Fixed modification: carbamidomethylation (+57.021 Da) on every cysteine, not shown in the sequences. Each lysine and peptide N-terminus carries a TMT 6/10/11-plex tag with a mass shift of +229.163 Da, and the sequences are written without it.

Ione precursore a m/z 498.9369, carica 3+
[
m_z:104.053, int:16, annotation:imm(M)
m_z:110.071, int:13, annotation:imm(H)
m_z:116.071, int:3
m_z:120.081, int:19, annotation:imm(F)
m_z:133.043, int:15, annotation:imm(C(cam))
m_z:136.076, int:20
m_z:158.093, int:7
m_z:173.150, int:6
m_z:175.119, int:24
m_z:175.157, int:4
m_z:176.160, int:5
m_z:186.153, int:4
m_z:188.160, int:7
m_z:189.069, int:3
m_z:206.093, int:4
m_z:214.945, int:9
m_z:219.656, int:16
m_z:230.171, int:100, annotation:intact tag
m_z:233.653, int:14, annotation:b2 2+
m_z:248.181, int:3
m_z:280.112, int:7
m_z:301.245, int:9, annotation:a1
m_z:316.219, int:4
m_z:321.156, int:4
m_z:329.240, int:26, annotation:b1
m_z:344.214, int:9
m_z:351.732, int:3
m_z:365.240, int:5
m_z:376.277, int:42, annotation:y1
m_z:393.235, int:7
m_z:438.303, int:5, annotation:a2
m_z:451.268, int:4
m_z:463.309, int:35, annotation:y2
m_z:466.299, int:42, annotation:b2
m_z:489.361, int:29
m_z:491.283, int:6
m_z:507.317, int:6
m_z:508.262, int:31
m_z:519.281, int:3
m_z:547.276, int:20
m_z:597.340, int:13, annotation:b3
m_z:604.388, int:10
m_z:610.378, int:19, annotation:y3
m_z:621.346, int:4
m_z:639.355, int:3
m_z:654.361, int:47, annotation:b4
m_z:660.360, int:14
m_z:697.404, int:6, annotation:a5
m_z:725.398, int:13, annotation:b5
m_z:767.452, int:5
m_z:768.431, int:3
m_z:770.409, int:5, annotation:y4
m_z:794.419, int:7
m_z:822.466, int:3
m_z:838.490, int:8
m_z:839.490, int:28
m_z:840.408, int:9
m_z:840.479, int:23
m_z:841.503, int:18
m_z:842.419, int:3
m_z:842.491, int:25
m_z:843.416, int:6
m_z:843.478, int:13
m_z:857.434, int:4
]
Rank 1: VHMGACFSK, 99%
Formula: C60[13C]8H109N15[15N]2O16S2
Theoretical neutral mass: 1493.7889 Da
Error: -0.0 ppm
Explained intensity: 50%
Bonds covered: 8 of 8
Observed mass: 1493.789 Da
Order taken from the database: none

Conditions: The sample was prepared from Homo sapiens. The sample: strain: iPSC line with NKX2-1 GFP and SFTPC tdTomato reporters; material: iPSC-derived alveolar epithelial type 2 cells; genotype: doxycycline-inducible KRAS G12D in AAVS1; extract: whole proteome; tmt mix: doxycycline vs vehicle. Peptides were generated by digestion with trypsin. Which instrument? Q Exactive HF-X. Note that fragments of known charge are reported as if singly charged.